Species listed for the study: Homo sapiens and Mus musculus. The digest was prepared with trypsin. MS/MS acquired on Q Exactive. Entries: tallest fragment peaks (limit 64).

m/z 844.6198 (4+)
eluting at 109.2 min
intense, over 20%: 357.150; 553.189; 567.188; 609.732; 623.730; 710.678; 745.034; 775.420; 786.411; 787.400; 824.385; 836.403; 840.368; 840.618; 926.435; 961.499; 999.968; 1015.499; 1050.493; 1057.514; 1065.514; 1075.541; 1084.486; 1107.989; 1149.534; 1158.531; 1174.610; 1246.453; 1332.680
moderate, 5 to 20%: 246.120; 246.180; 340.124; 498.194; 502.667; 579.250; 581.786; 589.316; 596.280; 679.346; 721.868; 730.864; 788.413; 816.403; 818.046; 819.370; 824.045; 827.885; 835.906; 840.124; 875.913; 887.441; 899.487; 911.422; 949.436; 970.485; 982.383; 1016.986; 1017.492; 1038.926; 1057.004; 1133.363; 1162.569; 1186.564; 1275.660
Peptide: SGNSDVYENEIPGGQYTNLHFQAHSMGLGSK + a calcium ion in place of two protons (+37.947 Da) (site open)
Estimated confidence: 40%
Competing matches: something unlisted 60%
Fragment matches:
581.786 y11²⁺
679.346 y7
710.678 y20³⁺
816.403 y8
840.124 precursor-H2O⁴⁺
840.368 precursor-NH3⁴⁺
840.618 precursor-NH3⁴⁺+i
887.441 y9
1015.499 y10
1016.986 y19²⁺
1017.492 y19²⁺+i
1057.004 y20-NH3²⁺
1057.514 y20-NH3²⁺+i
1065.514 y20²⁺
1133.363 b10
1162.569 y11
1246.453 b11